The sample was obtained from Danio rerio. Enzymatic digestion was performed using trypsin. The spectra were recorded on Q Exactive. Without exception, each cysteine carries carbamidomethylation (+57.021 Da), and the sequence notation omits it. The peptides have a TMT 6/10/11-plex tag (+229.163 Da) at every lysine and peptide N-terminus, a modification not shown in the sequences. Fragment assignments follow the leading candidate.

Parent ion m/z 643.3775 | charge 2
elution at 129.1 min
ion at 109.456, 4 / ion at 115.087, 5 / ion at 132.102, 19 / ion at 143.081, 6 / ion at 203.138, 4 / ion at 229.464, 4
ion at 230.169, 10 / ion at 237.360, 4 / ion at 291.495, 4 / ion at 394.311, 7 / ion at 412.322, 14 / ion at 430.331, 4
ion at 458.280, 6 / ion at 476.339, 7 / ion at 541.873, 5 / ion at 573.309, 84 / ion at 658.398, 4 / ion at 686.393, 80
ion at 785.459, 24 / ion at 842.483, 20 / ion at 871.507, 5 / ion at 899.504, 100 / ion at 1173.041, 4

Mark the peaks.
m/z 132.102: y1 +L
m/z 203.138: y2 +A
m/z 458.280: b2 +ID
m/z 573.309: b3 +D
m/z 686.393: b4 +L
m/z 785.459: b5 +V
m/z 842.483: b6 +G
m/z 899.504: b7 +G
m/z 658.398: a4
m/z 871.507: a7
m/z 115.087: internal AA-CO
m/z 143.081: internal AA
m/z 230.169: tag ion

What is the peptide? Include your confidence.
IDDLVGGLAAL (prob. 99%)

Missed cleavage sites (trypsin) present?
There are none.

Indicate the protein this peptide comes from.
Hemoglobin subunit alpha (hbaa1, Q90487), residues 75 to 85; the same sequence is also encoded elsewhere (other genes: 1).